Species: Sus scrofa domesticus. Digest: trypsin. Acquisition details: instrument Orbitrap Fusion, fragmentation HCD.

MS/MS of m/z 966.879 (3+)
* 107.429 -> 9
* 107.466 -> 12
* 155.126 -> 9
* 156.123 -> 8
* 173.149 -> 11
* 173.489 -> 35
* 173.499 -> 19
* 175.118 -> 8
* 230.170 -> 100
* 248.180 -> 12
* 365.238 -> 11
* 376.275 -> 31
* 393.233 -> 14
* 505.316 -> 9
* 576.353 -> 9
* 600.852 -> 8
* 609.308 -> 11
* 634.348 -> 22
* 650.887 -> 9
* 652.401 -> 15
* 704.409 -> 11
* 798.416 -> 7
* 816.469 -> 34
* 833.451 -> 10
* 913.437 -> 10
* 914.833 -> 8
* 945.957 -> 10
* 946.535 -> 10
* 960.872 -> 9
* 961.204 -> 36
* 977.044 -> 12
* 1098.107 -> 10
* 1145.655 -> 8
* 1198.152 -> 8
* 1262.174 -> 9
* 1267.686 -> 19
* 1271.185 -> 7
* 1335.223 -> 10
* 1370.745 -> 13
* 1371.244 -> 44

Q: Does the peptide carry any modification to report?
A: Yes. To be listed: a TMT 6/10/11-plex tag on the N-terminus, a TMT 6/10/11-plex tag on K6, a TMT 6/10/11-plex tag on K11 and a TMT 6/10/11-plex tag on K17.

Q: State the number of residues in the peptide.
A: Residue count: 17.

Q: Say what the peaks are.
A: 230.170 -> tag ion | 365.238 -> a1 | 376.275 -> y1 | 393.233 -> b1 | 505.316 -> y2 | 576.353 -> y3 | 609.308 -> b3 | 634.348 -> b7^2 | 652.401 -> y7^2 | 704.409 -> y4 | 798.416 -> b10^2 | 816.469 -> y10^2 | 833.451 -> y5 | 946.535 -> y6 | 960.872 -> precursor-H2O^3 | 961.204 -> precursor-NH3^3 | 977.044 -> b11^2 | 1098.107 -> b13^2 | 1145.655 -> y14^2 | 1262.174 -> b16^2 | 1267.686 -> b7

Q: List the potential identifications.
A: [TMT6plex]-YSESVK[TMT6plex]DAQEK[TMT6plex]LEQAEK[TMT6plex], high, 99%

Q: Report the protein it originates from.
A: Tropomyosin 2 (TPM2, A0A8D0ZN20), residues 135 to 151; number of other genes with the same peptide: 1.

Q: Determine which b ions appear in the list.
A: b1, b3, b7, b10, b11, b13 and b16.

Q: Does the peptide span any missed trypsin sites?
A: Yes, 2: after K6 and K11.